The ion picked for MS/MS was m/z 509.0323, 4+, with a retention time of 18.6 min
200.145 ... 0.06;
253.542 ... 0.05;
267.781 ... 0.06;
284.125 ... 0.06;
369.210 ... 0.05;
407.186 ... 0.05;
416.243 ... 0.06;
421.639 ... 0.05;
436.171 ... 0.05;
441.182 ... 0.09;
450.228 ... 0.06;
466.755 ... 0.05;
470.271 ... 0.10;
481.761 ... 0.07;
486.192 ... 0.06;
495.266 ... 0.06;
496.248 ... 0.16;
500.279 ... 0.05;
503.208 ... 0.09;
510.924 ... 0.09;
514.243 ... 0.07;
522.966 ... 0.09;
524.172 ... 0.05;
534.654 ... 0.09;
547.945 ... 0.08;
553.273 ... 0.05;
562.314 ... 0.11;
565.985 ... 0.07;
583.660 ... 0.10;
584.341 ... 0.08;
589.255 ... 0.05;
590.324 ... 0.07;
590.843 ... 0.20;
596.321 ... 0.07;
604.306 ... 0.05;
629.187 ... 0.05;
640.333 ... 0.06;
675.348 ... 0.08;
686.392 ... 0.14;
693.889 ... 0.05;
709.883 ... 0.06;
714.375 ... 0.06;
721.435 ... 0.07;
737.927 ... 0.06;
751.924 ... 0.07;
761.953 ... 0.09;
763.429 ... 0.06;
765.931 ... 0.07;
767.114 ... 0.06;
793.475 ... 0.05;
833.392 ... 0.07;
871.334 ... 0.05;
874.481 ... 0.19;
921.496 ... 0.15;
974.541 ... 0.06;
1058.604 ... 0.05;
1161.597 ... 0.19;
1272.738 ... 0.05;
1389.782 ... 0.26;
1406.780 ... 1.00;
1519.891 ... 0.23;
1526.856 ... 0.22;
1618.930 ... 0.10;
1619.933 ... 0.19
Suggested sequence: [+42.0106]-ATAEVLNIGRKLYEGKTK (70%)
Measured neutral mass: 2032.100 Da
Labelled peaks: 562.314 (y5) | 590.324 (y10^2+) | 1406.780 (y12) | 1519.891 (y13) | 1618.930 (y14) | 874.481 (y15^2+) | 514.243 (b5) | 553.273 (b15^3+) | 416.243 (y4-17) | 1389.782 (y12-17) | 751.924 (y13-17^2+) | 496.248 (b5-18) | 1619.933 (y14 isotope)

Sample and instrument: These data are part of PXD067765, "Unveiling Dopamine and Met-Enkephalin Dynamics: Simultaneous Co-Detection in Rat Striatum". The sample derives from Rattus norvegicus. Recorded for this sample: material: striatal slice releasate; extract: C18 microbead capture. The peptides were measured without protease digestion. The peptides were measured on timsTOF Pro 2.